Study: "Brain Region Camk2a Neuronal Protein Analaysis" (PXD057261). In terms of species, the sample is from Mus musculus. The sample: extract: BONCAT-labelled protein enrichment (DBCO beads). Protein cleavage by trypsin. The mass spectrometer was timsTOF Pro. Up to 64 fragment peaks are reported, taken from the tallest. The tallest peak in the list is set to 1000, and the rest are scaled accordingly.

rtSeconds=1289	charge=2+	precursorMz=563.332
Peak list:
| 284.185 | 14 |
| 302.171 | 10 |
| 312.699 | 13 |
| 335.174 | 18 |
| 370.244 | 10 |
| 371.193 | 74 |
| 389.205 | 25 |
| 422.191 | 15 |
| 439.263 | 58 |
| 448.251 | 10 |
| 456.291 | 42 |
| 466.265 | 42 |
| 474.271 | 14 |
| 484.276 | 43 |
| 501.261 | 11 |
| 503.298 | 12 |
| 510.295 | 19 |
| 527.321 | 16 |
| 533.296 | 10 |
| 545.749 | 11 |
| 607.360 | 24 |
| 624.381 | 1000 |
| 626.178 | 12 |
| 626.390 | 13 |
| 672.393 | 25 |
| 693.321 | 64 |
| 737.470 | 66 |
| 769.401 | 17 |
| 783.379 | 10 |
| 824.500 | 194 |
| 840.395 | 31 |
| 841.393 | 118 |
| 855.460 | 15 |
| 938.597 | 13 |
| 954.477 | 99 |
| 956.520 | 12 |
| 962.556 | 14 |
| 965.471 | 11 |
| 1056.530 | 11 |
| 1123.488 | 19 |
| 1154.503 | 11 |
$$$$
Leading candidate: TSLSLPAPAIR, 0.99
Elemental formula: C50H88N14O15
Calculated mass: 1124.6554 Da
Matched intensity: 70%
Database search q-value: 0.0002
Order not fixed by the main ion series: T1-L3, P8-R11
What each peak is: 456.291 = y4, 527.321 = y5, 624.381 = y6, 312.699 = y6²⁺, 737.470 = y7, 824.500 = y8, 302.171 = b3, 389.205 = b4, 439.263 = y4-NH3, 510.295 = y5-NH3, 607.360 = y6-NH3, 371.193 = b4-H2O, 484.276 = b5-H2O